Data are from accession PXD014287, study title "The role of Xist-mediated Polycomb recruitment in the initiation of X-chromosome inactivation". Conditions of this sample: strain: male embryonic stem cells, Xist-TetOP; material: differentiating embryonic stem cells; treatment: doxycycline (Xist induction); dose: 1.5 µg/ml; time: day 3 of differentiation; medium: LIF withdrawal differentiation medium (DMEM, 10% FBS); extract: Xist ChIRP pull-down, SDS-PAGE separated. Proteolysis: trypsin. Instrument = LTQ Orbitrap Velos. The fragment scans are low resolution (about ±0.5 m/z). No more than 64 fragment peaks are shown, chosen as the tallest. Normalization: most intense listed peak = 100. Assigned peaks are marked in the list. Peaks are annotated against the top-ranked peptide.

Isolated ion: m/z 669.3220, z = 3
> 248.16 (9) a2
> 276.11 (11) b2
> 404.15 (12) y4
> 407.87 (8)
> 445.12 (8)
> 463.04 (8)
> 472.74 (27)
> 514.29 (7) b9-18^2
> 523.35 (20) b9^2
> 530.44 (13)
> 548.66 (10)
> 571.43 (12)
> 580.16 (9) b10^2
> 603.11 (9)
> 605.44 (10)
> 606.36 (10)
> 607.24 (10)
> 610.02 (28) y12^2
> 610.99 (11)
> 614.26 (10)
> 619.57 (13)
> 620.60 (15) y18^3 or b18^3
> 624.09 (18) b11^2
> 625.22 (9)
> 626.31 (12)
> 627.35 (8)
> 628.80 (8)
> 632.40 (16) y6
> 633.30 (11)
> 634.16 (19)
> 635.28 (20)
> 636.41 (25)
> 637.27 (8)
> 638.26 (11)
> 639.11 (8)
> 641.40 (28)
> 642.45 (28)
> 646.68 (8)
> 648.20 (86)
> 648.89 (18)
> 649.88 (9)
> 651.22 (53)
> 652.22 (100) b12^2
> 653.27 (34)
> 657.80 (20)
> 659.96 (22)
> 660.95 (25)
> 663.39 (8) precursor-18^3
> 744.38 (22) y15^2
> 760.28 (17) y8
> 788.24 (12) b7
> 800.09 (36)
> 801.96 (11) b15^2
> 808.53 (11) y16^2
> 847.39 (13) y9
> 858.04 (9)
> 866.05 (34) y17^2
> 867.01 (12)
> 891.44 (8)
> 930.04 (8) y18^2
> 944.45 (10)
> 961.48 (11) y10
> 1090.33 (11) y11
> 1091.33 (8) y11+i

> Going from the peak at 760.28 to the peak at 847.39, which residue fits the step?
For a gap of 87.11, the match is serine (S), with residue mass 87.03.

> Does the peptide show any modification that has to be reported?
Yes. To report: oxidation on M1.

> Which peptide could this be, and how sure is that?
- M(ox)KDQGPDKENSGAVEASVK - 0.99

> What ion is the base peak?
m/z 652.22 = b12^2; the first 12 residues (MKDQGPDKENSG), charge 2+.

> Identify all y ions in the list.
y4, y6, y8, y9, y10, y11, y12, y15, y16, y17 and y18.

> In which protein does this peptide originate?
Protein virilizer homolog (Virma, A2AIV2), residues 366 to 384.

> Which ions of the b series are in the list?
b2, b7, b9, b10, b11, b12 and b15.